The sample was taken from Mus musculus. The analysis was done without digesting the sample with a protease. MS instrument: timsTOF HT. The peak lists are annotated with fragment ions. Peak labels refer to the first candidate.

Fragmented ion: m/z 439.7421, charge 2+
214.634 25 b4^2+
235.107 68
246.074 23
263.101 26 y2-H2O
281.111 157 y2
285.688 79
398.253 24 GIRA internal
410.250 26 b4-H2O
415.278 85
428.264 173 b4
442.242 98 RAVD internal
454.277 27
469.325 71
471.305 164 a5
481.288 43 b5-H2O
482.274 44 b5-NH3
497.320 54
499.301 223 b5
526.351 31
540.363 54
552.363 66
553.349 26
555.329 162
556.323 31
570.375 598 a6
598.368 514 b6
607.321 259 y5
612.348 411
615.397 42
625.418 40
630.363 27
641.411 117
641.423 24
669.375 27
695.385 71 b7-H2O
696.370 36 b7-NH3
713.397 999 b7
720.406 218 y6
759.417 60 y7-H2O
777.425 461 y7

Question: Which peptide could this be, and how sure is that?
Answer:
  TGIRAVDF, secure, 99%